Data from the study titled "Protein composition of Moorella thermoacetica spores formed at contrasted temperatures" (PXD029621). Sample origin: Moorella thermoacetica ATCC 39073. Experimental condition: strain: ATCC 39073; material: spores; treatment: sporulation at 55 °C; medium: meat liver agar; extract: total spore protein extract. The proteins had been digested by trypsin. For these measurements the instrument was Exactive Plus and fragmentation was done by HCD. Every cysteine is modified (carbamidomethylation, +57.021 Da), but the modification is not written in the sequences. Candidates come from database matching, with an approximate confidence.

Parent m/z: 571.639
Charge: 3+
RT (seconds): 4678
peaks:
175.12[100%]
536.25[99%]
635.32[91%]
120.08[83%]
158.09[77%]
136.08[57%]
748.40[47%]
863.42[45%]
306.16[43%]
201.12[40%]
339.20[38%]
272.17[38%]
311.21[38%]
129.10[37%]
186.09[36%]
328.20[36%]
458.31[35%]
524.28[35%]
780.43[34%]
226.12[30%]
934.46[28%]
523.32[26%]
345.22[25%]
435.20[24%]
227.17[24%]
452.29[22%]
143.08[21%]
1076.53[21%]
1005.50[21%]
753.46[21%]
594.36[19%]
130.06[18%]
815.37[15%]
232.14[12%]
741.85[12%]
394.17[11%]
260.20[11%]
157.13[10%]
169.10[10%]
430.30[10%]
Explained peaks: 175.12 is y_1; 306.16 is y_2; 435.20 is y_3; 536.25 is y_4; 635.32 is y_5; 748.40 is y_6; 863.42 is y_7; 934.46 is y_8; 1005.50 is y_9; 1076.53 is y_10; 186.09 is b_2; 524.28 is b_6; 394.17 is b_5-NH3; 158.09 is a_2; 143.08 is int(AA); 169.10 is int(AP); 201.12 is int(VT); 226.12 is int(PAG); 227.17 is int(II); 339.20 is int(PAGI); 452.29 is int(PAGII); 523.32 is int(PAGIIA)
Call: NAPAGIIAAADLVTEMR [99%]
Elemental formula: C73H125N21O24S
Calculated mass: 1711.8927 Da
Matched intensity: 64%
Bonds covered: 12 of 16
Species: Moorella thermoacetica
Order not fixed by the main ion series: N1-A2, P3-I6